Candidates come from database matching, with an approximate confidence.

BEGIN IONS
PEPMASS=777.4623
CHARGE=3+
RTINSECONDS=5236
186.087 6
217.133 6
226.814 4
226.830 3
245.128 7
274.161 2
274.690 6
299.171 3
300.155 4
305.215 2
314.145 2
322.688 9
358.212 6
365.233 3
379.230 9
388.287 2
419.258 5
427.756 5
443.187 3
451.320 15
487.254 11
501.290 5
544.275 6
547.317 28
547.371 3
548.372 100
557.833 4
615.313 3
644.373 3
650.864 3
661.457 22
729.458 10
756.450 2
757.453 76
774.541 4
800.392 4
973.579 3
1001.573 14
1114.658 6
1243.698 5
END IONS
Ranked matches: {"(+304.21)-NQPLPFLEGAGQIIPK(+304.21)": "almost certain"}
Modified residues: a TMTpro tag on the N-terminus and a TMTpro tag on K16
Chemical formula: C96[13C]14H178N22[15N]4O28
Monoisotopic mass: 2329.3655 Da
Bonds covered: 11 of 15
Source protein: Peptidyl-prolyl cis-trans isomerase (B9G79_16630, A0A1Z3NCB3)
Taxon: Bdellovibrio bacteriovorus
Residues the ladder does not order: P5-F6, G9-Q12
Annotated peaks: 186.087 is internal GQ, 217.133 is internal PF-CO, 245.128 is internal PF, 274.690 is y2^2+, 299.171 is internal GQI, 300.155 is internal LEG, 305.215 is intact tag, 314.145 is internal GAGQ, 358.212 is internal LPF, 419.258 is b1, 451.320 is y1, 487.254 is internal PFLE, 544.275 is internal PFLEG, 547.317 is b2, 548.372 is y2, 615.313 is internal PFLEGA, 644.373 is b3, 661.457 is y3, 729.458 is a4, 757.453 is b4, 774.541 is y4, 973.579 is a6, 1001.573 is b6, 1114.658 is b7, 1243.698 is b8

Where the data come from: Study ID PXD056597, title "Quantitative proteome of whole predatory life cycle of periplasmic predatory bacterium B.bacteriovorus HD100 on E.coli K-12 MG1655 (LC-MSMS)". The origin of the sample is Bdellovibrio bacteriovorus HD100. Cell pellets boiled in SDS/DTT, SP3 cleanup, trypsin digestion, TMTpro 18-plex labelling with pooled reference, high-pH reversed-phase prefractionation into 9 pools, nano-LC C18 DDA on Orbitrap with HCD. Conditions of this sample: strain: HD100 and K-12 MG1655; material: cell pellet; genotype: wild type; medium: Ca/HEPES buffer. Protease for the digest: trypsin. Instrument | Orbitrap Fusion Lumos.